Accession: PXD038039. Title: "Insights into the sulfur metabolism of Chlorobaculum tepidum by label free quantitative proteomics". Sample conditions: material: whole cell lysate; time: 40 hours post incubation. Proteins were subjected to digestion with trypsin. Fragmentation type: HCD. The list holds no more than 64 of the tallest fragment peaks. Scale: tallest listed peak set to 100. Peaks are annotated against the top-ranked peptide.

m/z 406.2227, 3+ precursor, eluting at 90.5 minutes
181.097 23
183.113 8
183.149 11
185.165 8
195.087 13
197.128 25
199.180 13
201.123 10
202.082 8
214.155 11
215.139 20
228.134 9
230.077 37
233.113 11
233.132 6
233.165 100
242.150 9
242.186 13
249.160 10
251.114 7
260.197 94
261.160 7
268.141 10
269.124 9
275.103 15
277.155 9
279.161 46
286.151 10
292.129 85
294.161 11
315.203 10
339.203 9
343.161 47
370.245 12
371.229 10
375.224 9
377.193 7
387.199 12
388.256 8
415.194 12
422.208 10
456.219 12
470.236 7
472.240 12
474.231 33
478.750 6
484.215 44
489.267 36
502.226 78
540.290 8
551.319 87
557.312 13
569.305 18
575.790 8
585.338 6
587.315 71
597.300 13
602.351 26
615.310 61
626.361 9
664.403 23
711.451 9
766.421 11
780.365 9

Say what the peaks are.
260.197 y2+; 375.224 y3+; 489.267 y4+; 602.351 y5+; 286.151 b2+; 415.194 b3+; 502.226 b4+; 615.310 b5+; 242.186 y2-H2O+; 472.240 y4-NH3+; 268.141 b2-H2O+; 269.124 b2-NH3+; 484.215 b4-H2O+; 597.300 b5-H2O+; 387.199 a3+; 474.231 a4+; 587.315 a5+; 343.161 internal LND

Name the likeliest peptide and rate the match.
ERESLLNDIK (prob. 0.99)

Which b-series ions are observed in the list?
b2, b3, b4 and b5.

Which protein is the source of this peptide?
Sec translocon accessory complex subunit YajC (CT0065, Q8KGA3), residues 50 to 59.